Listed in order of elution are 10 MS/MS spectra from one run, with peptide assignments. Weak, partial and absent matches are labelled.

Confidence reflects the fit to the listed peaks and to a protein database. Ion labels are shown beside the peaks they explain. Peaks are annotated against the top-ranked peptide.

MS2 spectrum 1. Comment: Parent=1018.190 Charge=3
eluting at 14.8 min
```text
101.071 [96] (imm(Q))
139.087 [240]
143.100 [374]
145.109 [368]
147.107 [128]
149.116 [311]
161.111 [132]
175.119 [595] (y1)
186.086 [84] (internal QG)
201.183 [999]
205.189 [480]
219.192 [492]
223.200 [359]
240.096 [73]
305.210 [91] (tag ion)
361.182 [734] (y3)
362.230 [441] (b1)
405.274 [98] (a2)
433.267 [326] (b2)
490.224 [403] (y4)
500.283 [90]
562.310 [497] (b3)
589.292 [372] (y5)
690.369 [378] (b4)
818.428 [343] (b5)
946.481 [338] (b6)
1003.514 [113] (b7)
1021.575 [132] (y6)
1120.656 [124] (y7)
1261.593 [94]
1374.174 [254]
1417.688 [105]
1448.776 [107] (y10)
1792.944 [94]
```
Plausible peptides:
#1 (itraq8)-GAEQQQGQEASGQAEQVK(itraq8)VEGER with an M+1 precursor | 90%
Formula: C111[13C]14H207N39[15N]2O47

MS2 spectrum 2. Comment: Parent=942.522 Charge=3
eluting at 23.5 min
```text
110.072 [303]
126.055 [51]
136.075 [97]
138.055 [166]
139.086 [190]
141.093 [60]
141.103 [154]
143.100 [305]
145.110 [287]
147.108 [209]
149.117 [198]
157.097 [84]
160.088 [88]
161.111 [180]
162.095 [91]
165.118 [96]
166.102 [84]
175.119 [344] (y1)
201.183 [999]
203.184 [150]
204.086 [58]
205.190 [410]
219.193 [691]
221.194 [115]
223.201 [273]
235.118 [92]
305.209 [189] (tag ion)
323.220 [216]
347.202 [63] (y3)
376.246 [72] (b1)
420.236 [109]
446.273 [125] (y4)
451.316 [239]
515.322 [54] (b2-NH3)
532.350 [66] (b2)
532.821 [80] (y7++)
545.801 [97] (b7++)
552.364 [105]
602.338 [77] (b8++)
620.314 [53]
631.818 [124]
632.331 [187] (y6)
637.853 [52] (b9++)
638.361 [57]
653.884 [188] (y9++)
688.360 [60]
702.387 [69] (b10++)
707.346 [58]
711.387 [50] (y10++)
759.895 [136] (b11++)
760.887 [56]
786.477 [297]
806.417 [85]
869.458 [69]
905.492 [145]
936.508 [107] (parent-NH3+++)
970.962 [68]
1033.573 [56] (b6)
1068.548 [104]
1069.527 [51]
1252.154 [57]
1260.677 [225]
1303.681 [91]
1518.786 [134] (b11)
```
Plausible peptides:
#1 (itraq8)-ARPFQEGLAEDIEK(itraq8)GEVTAR with an M+1 precursor | 99%
Formula: C109[13C]14H202N34[15N]2O39

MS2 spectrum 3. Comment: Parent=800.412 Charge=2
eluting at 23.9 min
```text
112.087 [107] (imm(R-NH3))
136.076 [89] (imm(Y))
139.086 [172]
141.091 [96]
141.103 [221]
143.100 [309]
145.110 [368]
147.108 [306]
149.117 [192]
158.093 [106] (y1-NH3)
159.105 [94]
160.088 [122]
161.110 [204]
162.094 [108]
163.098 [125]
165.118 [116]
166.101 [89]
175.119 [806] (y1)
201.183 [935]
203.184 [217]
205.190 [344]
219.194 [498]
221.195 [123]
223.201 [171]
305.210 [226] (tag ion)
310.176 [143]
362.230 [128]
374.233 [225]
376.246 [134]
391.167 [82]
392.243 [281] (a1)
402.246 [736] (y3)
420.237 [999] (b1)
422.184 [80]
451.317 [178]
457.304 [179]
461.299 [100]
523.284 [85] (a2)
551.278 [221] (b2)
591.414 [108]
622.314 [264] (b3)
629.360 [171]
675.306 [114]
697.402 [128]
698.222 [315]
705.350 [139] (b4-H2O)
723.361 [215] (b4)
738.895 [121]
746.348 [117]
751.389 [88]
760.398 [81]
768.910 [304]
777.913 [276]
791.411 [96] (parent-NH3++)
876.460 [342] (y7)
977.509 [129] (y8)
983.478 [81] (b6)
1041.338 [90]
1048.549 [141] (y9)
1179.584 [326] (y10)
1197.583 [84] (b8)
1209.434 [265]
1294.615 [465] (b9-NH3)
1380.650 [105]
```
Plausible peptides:
#1 (itraq8)-DMATPYVDNLR with an M+1 precursor | 99%
Formula: C62[13C]7H111N18[15N]O22S

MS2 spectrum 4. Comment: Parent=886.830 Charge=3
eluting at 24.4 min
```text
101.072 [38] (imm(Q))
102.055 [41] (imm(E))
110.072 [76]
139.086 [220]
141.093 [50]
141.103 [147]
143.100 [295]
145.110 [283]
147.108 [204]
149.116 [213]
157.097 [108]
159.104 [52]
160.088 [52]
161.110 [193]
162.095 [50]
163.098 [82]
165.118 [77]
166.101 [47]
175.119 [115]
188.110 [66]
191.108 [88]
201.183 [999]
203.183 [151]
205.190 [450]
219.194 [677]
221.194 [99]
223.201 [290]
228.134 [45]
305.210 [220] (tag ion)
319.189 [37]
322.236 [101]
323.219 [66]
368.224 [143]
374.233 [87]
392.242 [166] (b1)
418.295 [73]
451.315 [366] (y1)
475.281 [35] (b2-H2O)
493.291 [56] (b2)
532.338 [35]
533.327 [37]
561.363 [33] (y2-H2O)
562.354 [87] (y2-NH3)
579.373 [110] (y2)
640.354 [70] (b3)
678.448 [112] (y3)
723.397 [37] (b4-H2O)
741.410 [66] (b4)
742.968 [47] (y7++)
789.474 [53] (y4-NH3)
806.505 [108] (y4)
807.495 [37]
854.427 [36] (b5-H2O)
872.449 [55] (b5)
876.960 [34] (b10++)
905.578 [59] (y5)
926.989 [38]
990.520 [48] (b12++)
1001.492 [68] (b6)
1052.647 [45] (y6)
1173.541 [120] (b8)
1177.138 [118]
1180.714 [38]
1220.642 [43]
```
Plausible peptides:
#1 (itraq8)-STFTMEGDK(itraq8)FVQVQK(itraq8) with an M+1 precursor | 99%
Formula: C98[13C]21H193N28[15N]3O34S

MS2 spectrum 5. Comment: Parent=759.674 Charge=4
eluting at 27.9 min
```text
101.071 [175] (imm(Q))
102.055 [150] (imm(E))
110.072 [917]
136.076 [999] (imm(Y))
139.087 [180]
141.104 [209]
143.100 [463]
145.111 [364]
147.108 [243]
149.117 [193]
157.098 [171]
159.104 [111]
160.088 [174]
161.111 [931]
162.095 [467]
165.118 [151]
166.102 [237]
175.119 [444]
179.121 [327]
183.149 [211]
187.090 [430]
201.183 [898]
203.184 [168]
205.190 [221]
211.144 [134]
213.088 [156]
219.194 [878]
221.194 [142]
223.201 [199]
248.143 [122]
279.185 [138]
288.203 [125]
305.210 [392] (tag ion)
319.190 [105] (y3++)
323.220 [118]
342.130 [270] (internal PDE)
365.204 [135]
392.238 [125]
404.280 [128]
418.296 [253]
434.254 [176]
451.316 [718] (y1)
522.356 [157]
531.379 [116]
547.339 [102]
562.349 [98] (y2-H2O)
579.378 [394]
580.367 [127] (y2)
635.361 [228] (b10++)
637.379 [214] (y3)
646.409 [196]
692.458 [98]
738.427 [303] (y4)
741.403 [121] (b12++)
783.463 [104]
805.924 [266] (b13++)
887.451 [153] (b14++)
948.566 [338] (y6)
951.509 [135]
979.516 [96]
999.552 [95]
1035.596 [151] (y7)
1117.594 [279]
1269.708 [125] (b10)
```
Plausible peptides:
#1 (itraq8)-ASRPQPSVAAPDEYLISPITGEK(itraq8) with an M+1 precursor | 90%
Formula: C121[13C]14H220N34[15N]2O42

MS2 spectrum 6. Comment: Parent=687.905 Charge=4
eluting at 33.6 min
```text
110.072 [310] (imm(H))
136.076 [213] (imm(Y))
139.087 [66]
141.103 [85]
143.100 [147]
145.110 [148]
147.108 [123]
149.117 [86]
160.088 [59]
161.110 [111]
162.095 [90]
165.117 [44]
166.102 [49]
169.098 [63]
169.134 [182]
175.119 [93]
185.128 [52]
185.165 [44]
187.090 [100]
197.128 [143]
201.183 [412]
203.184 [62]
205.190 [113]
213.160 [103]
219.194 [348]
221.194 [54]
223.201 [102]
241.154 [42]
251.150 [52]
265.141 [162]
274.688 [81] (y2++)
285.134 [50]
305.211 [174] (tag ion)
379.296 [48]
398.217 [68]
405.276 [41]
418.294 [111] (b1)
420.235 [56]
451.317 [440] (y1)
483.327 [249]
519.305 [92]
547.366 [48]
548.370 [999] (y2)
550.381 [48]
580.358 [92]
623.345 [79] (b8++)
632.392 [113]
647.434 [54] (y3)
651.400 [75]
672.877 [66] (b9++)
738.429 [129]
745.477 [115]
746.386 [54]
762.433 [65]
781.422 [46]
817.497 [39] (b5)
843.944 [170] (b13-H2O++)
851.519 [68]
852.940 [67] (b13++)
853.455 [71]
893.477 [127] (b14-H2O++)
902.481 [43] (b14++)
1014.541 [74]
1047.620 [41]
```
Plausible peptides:
#1 (itraq8)-LNTLAHYQVTDGSVIALVPK(itraq8) with an M+1 precursor | 90%
Formula: C111[13C]14H207N31[15N]2O35

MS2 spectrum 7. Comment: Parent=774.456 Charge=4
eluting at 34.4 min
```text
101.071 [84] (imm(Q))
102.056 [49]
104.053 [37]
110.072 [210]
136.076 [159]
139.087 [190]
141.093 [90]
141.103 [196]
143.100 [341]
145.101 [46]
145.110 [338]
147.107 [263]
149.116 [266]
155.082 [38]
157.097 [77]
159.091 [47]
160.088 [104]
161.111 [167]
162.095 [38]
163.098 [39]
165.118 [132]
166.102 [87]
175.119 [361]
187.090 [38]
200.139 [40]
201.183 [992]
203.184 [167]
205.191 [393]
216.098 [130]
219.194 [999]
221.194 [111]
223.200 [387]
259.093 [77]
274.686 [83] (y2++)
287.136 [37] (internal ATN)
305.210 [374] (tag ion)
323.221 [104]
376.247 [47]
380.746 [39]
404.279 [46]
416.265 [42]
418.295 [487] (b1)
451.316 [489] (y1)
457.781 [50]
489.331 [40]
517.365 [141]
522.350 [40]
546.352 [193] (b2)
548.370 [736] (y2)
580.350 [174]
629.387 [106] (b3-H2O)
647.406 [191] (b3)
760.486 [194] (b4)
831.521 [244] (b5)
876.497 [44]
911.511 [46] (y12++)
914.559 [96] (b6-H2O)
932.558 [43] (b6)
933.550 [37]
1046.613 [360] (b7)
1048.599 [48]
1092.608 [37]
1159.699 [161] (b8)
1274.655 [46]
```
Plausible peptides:
#1 (itraq8)-LQTLATNLLAADNADK(itraq8)GNLPK(itraq8) with an M+1 precursor | 95%
Formula: C115[13C]21H233N36[15N]3O41

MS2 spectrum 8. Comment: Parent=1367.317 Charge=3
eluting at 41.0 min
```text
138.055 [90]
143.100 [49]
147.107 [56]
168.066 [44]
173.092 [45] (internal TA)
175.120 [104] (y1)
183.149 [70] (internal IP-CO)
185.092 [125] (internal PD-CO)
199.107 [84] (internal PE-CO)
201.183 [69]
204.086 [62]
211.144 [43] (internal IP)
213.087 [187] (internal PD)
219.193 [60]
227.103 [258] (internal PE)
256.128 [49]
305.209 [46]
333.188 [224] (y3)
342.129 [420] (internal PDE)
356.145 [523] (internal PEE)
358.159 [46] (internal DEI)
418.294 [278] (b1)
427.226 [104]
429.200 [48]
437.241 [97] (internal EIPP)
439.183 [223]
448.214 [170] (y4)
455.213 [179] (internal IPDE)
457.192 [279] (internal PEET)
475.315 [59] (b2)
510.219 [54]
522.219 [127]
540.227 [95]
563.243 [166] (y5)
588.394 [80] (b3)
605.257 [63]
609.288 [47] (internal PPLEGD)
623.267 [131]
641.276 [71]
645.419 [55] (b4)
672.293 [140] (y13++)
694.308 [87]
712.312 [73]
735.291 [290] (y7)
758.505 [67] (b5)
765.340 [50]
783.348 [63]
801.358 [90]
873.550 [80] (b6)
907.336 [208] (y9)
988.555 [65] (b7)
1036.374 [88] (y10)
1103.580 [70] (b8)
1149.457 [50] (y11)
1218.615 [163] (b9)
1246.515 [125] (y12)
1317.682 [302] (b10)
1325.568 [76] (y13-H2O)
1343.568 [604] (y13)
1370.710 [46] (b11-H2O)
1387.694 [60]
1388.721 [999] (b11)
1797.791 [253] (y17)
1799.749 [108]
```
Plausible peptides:
#1 (itraq8)-LGLGIDDDDVAPEETTTAAIPDEIPPLEGDGDDDASR with an M+1 precursor | 99%
Formula: C165[13C]7H272N43[15N]O71

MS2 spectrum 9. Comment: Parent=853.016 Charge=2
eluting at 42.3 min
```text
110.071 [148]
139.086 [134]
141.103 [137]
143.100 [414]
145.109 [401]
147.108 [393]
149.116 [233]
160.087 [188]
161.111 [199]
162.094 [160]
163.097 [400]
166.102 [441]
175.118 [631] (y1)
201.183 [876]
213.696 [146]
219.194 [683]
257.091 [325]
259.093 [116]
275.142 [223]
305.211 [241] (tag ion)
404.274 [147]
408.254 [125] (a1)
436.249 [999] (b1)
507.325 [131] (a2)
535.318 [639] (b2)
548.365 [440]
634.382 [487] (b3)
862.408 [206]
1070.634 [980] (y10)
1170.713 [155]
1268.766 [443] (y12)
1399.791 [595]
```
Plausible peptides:
#1 (itraq8)-MVVPVAALFSPLR with an M+1 precursor | 65%

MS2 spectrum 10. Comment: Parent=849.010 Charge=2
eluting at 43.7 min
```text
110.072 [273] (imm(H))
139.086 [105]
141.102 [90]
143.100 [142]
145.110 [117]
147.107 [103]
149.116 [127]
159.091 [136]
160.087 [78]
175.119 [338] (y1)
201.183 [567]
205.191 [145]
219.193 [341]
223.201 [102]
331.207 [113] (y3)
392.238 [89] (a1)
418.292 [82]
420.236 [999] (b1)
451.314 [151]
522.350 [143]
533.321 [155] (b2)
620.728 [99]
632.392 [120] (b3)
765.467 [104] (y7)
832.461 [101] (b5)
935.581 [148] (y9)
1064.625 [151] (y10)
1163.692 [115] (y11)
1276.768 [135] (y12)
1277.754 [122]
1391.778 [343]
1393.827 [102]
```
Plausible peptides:
#1 (itraq8)-DLVEAVAHILGVR with an M+1 precursor | 99%
Formula: C69[13C]7H130N21[15N]O21

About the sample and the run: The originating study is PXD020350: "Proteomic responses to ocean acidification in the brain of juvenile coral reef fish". Organism: Acanthochromis polyacanthus. Conditions of this sample: material: whole brain; time: juvenile, 5 weeks old; extract: protein, tryptic peptides, SCX fractionated; mixed channels: control and elevated CO2 (short-term, long-term, inter-generational) for sensitive and tolerant parental phenotypes. Enzymatic digestion was performed using trypsin. Instrument | Q Exactive HF.